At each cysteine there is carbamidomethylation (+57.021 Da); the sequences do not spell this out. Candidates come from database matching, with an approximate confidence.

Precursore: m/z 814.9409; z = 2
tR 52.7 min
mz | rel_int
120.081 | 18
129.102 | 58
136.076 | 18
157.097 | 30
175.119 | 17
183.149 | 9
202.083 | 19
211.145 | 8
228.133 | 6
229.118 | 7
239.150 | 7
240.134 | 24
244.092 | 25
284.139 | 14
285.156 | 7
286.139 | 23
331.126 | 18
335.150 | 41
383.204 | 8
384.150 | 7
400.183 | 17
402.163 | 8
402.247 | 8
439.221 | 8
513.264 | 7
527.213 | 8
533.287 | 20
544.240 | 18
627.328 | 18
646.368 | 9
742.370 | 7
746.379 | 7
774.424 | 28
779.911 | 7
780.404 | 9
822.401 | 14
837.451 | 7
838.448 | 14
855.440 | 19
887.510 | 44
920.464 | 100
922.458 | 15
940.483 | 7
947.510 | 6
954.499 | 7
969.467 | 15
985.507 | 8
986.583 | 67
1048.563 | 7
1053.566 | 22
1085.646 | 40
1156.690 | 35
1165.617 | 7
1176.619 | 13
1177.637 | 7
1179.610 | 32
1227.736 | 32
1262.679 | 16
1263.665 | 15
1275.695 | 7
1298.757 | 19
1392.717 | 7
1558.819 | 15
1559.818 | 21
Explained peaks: 175.119 is y1, 402.247 is y3, 533.287 is y4, 646.368 is y5, 774.424 is y6, 887.510 is y7, 986.583 is y8, 1085.646 is y9, 1156.690 is y10, 1227.736 is y11, 1298.757 is y12, 202.083 is b2, 331.126 is b3, 402.163 is b4, 544.240 is b6, 742.370 is b8, 855.440 is b9, 384.150 is b4-H2O, 527.213 is b6-NH3, 837.451 is b9-H2O
Putative peptide: NSEAAAVVLQLMNIR
Conf.: 99%
Other contenders: -
Modifications: none
Formula: C69H121N21O22S
Calculated monoisotopic mass: 1627.8716 Da
Precursor error: -2.7 ppm
From protein: Insulin receptor substrate 1 (IRS1, P35568)
Protein's organism: Homo sapiens
Neutral mass: 1627.867 Da
Order not shown by the fragments: N1-S2, N13-I14

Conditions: Species of origin: Homo sapiens. Sample conditions: run type: fraction series; strain: Hep3B; material: cells; health: hepatocellular carcinoma; method: Q Exactive, data-dependent LC-MS/MS; fraction: fraction 19. For these spectra the fragmentation method was HCD.